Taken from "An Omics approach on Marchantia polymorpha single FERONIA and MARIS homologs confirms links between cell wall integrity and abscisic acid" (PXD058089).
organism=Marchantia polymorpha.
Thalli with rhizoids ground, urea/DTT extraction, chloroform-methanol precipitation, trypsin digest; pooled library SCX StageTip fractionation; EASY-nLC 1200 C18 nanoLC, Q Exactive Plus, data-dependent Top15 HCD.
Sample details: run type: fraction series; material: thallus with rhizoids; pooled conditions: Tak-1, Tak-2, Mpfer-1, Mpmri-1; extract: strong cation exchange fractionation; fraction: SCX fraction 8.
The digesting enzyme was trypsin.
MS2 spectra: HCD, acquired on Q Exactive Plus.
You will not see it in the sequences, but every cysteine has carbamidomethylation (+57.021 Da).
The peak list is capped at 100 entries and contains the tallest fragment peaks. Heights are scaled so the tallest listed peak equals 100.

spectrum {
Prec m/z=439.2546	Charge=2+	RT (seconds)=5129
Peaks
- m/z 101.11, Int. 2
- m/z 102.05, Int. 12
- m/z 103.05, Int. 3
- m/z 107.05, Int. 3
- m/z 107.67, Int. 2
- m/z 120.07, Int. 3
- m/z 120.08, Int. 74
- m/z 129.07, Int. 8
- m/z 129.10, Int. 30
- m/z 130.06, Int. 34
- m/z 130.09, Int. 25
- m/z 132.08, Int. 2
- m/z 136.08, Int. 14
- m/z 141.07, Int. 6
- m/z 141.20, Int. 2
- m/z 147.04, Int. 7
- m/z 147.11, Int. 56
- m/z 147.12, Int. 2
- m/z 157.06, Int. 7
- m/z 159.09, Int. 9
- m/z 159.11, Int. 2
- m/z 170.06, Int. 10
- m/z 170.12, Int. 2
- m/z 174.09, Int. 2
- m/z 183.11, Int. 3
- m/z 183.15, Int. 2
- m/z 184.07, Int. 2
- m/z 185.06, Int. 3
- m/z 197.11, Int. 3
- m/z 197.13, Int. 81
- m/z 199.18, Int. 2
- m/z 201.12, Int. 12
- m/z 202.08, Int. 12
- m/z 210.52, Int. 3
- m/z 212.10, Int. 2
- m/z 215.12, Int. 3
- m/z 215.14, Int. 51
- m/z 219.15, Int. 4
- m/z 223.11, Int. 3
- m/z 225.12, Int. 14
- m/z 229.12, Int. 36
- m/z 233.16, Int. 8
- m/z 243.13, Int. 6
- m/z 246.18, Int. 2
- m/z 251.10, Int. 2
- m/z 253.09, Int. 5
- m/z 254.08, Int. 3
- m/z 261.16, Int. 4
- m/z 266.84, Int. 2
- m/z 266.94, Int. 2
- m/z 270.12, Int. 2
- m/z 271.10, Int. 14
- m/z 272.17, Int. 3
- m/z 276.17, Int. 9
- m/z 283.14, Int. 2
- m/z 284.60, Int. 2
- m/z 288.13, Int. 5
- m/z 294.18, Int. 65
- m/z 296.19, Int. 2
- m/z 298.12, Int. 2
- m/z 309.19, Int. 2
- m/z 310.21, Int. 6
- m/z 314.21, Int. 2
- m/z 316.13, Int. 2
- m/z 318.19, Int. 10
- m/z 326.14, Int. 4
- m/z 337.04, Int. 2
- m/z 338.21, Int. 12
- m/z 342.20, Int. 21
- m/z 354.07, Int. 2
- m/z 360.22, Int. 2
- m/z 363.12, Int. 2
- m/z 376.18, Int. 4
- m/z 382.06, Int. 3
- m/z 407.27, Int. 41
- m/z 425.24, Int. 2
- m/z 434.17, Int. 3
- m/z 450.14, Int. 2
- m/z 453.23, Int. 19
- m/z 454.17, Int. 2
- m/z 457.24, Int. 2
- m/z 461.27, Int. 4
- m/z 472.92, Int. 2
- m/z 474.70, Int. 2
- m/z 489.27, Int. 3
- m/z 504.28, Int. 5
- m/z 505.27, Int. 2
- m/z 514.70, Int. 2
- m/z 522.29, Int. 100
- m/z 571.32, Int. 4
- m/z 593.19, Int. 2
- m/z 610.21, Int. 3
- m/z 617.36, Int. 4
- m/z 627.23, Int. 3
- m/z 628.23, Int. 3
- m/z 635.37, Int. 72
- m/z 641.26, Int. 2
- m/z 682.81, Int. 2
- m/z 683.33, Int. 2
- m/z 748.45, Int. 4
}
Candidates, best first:
* ELLDLFK: almost certain, 99%
Modified residues: none | Elemental formula: C42H68N8O12 | Mass error: -1.2 ppm | Share of listed intensity explained: 66% | Backbone bonds with an ion: 6 of 6 | Precursor neutral mass: 876.495 Da
Identified fragments:
101.11 Imm-K
102.05 a1
120.08 Imm-F
129.10 y1-H2O
130.09 y1-NH3
147.11 y1
201.12 internal-LD-CO
215.14 a2
225.12 b2-H2O
229.12 internal-LD
233.16 internal-LF-CO
243.13 b2
261.16 internal-LF
276.17 y2-H2O
294.18 y2
309.19 y5-H2O++
318.19 y5++
338.21 b3-H2O
342.20 internal-LLD
376.18 internal-DLF
407.27 y3
453.23 b4-H2O
489.27 internal-LDLF
504.28 y4-H2O
505.27 y4-NH3
522.29 y4
617.36 y5-H2O
635.37 y5
748.45 y6